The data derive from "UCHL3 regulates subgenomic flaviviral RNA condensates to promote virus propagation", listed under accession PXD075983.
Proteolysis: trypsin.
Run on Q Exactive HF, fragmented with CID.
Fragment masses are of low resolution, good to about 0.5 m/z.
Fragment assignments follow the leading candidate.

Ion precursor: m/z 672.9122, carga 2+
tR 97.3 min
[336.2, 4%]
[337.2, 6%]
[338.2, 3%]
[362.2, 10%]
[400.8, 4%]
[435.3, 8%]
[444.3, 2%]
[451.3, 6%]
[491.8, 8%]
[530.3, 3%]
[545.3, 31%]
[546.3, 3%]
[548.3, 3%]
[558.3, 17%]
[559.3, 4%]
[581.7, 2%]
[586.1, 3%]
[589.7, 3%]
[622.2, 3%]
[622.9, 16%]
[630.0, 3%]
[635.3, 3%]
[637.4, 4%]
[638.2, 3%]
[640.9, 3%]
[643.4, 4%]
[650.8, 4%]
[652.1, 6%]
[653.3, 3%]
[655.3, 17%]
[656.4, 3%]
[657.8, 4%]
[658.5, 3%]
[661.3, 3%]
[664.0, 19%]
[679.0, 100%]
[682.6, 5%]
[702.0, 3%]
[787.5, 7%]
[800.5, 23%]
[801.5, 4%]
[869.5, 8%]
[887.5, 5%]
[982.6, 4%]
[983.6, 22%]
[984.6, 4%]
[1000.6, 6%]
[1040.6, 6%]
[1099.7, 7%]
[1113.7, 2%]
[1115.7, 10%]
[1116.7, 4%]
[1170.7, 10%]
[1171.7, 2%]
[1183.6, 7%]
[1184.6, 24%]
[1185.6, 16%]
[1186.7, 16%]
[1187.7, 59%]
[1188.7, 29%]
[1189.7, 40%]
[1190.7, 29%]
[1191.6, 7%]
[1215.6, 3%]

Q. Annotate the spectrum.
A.
y5	545.3
y7	787.5
y9	983.6
b1	362.2
b3	558.3
b5	800.5
b6	887.5
b7	1000.6
b8	1099.7
b9	1170.7
b7-H2O	982.6
a3	530.3
a4	643.4
b6-H2O or y8-NH3	869.5
precursor-H2O++	664.0
y5 M+1	546.3
b3 M+1	559.3
b5 M+1	801.5
y9 M+1	984.6
b9 M+1	1171.7

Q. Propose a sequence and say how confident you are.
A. (tmtpro)-GPVLESIVAR (99%)

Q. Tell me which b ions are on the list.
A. b1, b3, b5, b6, b7, b8 and b9.

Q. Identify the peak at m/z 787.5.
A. mz=787.5; ion=y7; description=the last 7 residues (LESIVAR), charge 1+

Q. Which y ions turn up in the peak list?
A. y5, y7 and y9.